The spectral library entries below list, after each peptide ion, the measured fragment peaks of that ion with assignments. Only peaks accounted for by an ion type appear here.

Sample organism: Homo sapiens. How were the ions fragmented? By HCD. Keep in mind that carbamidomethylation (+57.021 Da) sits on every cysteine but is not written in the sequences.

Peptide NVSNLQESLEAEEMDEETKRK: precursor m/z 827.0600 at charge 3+
1494.6941;5 [y12]
1365.6414;12 [y11]
1294.6074;3 [y10]
1276.6147;3 [y10-H2O]
1165.5540;11 [y9]
1133.5380;4 [y19(2+)]
1036.5092;5 [y8]
967.9416;3 [y16-NH3(2+)]
905.4811;4 [y7]
790.4390;24 [y6]
532.3580;11 [y4]
528.2834;4 [b5]
315.1682;4 [SNL internal]
303.2161;3 [y2]
297.1578;3 [SNL-H2O internal]
283.1401;9 [b3-H2O]
214.1195;32 [b2]
202.0836;15 [SN internal]
197.0934;11 [b2-NH3]
186.1247;100 [a2]
129.1028;4 [y1-H2O]
How sure: near certain

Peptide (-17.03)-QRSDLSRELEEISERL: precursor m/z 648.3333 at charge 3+
1051.5126;12 [b9-NH3]
938.4323;32 [b8-NH3]
875.4475;31 [y7]
838.4219;49 [y14(2+)]
828.3949;68 [b14(2+)]
763.8697;12 [b13(2+)]
746.4030;35 [y6]
737.3947;100 [y12(2+)]
720.8627;13 [b12(2+) M+1]
720.3548;12 [b12(2+)]
680.8558;52 [y11(2+)]
663.8138;46 [b11(2+)]
642.6642;40 [p-NH3(3+)]
642.3231;24 [p-H2O(3+)]
617.3588;44 [y5]
599.2913;12 [b10(2+)]
583.2728;13 [b5]
504.2709;44 [y4]
478.2354;12 [b8(2+)]
470.1964;73 [b4]
469.7161;12 [b8-NH3(2+)]
413.7112;33 [b7(2+)]
288.2015;41 [y2]
271.1751;27 [y2-NH3]
268.1379;42 [b2]
132.1008;29 [y1]
How sure: near certain

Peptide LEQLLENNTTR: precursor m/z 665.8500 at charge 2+
960.5112;14 [y8]
847.4328;84 [y7]
734.3478;100 [y6]
605.3045;53 [y5]
491.2614;9 [y4]
377.2162;8 [y3]
371.1943;44 [b3]
353.1846;13 [b3-H2O]
276.1676;10 [y2]
243.1355;35 [b2]
227.1768;7 [LL internal]
215.1403;33 [a2]
199.1810;6 [LL-CO internal]
175.1195;36 [y1]
How sure: very likely

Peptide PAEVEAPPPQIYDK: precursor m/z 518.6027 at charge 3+
957.5131;14 [y8]
860.4561;86 [y7]
763.4021;100 [y6]
714.3531;9 [PPQIYD internal]
694.3447;11 [b7]
617.2978;10 [PQIYD internal]
597.2906;99 [b6]
569.2947;14 [a6]
538.2870;10 [y4]
526.2527;30 [b5]
479.2581;38 [y8(2+)]
430.7315;36 [y7(2+)]
425.2062;14 [y3]
397.2104;29 [b4]
339.2047;10 [PQI internal]
298.1413;43 [b3]
226.1201;20 [PQ internal]
169.0982;12 [b2]
147.1134;13 [y1]
141.1033;9 [a2]
136.0764;22 [Y immonium]
130.0871;11 [y1-NH3]
129.1030;27 [y1-H2O]
How sure: near certain